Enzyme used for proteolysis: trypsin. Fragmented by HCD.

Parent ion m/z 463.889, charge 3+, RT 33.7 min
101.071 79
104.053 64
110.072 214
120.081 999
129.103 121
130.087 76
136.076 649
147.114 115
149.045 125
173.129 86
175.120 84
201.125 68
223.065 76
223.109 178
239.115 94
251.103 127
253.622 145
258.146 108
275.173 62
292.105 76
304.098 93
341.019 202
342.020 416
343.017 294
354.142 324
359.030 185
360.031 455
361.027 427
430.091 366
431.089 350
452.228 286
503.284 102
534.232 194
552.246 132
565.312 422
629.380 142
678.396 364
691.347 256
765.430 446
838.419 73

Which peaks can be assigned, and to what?
* 120.08 = imm(F)
* 354.14 = b3
* 691.35 = y6
* 110.07 = imm(H)
* 534.23 = b5-H2O
* 552.25 = b5
* 129.10 = y1-H2O
* 147.11 = y1
* 258.15 = y2-NH3
* 503.28 = y4
* 239.12 = b2
* 304.10 = internal-GMD
* 101.07 = imm(Q)
* 130.09 = y1-NH3
* 838.42 = y7
* 104.05 = imm(M)
* 275.17 = y2

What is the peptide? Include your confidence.
  HTDPTFGMDLQK (99%)

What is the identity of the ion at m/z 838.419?
The ion observed at m/z 838.419 is y7. It represents the last 7 residues (FGMDLQK), charge 1+.

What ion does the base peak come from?
At m/z 120.081 the ion is imm(F), which denotes the immonium ion of phenylalanine.

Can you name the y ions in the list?
y1, y2, y4, y6 and y7.